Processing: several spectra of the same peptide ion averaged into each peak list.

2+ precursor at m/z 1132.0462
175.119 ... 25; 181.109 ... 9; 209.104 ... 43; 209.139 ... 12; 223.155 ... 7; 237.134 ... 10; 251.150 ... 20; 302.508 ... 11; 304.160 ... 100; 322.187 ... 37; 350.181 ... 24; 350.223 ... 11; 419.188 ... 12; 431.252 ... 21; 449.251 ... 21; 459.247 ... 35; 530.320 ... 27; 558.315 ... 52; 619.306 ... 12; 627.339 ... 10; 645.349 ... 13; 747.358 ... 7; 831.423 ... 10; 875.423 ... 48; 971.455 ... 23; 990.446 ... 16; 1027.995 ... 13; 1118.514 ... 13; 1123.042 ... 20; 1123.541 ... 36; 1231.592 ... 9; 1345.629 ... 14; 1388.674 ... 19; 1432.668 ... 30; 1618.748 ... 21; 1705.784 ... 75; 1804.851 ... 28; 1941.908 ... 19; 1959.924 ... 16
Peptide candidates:
#1 HALHVSWSNLQDQQSIDER 0.99
Elemental formula: C96H147N31O33
Share of listed intensity explained: 94%
Backbone bonds with an ion: 16 of 18
Species: Escherichia coli
Interpreted peaks: y_1 at 175.12, a_2 at 181.11, b_2 at 209.10, int(HV-CO) at 209.14, int(LH-CO) at 223.16, int(HV) at 237.13, int(LH) at 251.15, y_2 at 304.16, b_3 at 322.19, int(LHV) at 350.22, y_3 at 419.19, a_4 at 431.25, b_4 at 459.25, a_5 at 530.32, b_5 at 558.32, y_5 at 619.31, b_6-H2O at 627.34, b_6 at 645.35, y_6 at 747.36, b_7 at 831.42, y_7 at 875.42, y_16++ at 971.46, y_8 at 990.45, y_17++ at 1028.00, y_9 at 1118.51, prec-H2O++ at 1123.04, prec-NH3++ at 1123.54, y_10 at 1231.59, y_11 at 1345.63, b_12 at 1388.67, y_12 at 1432.67, y_13 at 1618.75, y_14 at 1705.78, y_15 at 1804.85, y_16 at 1941.91, b_17 at 1959.92

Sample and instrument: Taxonomy: Escherichia coli. Fragmentation = HCD.